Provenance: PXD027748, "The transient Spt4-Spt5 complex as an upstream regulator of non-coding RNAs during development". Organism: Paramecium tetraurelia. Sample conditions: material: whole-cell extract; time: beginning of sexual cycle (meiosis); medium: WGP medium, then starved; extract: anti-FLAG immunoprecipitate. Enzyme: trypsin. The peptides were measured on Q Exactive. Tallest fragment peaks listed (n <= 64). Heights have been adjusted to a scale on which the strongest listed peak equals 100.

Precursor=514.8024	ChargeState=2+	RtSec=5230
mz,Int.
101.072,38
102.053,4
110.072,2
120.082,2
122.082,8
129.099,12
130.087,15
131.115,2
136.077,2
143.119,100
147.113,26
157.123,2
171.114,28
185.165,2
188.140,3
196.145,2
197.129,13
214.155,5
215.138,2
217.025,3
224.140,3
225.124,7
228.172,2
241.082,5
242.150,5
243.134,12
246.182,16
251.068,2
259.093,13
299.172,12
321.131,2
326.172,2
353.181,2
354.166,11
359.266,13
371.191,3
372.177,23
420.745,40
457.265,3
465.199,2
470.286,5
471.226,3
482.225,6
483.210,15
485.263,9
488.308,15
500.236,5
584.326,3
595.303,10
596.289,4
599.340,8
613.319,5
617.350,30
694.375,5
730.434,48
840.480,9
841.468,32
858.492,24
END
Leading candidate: GLQLEELVK, 99%
Mods: none; Calculated monoisotopic mass: 1027.5914 Da; Mass error: -1.1 ppm; Intensity explained: 82%; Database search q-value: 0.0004; Taxon: Paramecium tetraurelia; Measured neutral mass: 1027.590 Da
Marked peaks: 101.072 imm Q | 130.087 y1-NH3 | 143.119 a2 | 147.113 y1 | 171.114 b2 | 214.155 internal-LQ-CO | 215.138 internal-LE-CO | 225.124 internal-LE-H2O | 228.172 y2-H2O | 241.082 internal-EE-H2O | 242.150 internal-LQ | 243.134 internal-LE | 246.182 y2 | 259.093 internal-EE | 299.172 b3 | 353.181 internal-QLE-H2O | 354.166 internal-LEE-H2O | 359.266 y3 | 371.191 internal-QLE | 372.177 internal-LEE | 420.745 y7-H2O^2 | 485.263 internal-LEEL | 488.308 y4 | 500.236 internal-QLEE | 599.340 y5-H2O | 617.350 y5 | 730.434 y6 | 840.480 y7-H2O | 841.468 y7-NH3 | 858.492 y7